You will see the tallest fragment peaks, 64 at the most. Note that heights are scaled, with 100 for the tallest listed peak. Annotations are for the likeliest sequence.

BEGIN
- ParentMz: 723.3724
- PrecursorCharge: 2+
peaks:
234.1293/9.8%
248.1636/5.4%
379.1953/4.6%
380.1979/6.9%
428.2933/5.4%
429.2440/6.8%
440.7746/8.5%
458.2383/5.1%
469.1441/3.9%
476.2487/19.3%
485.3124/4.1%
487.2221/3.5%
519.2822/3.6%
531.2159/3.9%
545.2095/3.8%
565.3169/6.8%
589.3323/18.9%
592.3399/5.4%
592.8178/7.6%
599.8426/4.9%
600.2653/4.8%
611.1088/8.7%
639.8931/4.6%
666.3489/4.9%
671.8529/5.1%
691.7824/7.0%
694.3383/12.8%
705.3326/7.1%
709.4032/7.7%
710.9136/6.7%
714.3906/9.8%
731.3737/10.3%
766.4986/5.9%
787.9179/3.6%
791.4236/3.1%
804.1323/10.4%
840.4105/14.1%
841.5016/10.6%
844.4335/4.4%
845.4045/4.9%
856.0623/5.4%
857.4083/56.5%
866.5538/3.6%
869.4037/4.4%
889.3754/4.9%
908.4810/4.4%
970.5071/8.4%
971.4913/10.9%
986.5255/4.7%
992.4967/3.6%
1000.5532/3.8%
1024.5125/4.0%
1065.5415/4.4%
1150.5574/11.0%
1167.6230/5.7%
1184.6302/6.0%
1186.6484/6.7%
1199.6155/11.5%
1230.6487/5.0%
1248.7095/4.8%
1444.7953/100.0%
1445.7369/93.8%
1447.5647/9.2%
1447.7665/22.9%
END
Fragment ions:
- 248.1636: y2
- 379.1953: y3
- 458.2383: b3-H2O
- 476.2487: b3
- 589.3323: b4
- 592.8178: y9 2+
- 666.3489: y10 2+
- 694.3383: y6
- 857.4083: y7
- 970.5071: y8
- 1184.6302: y9
- 1445.7369: parent
Ranking:
- NFK(hib)IYSLDMTK	0.90
Mods: hydroxyisobutyrylation on K3; Molecular formula: C66H104N14O20S; Calculated mass: 1444.7272 Da; Precursor error: +2.1 ppm; Bonds covered: 7 of 10; Measured neutral mass: 1444.730 Da; Order not fixed by the main ion series: S6-D8, T10-K11

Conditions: The sample analysed here came from Mus musculus. Sample conditions: material: kidney. The digest was prepared with trypsin. Instrument | timsTOF Pro. Fragment m/z values are singly charged equivalents where a charge could be assigned, and as recorded otherwise.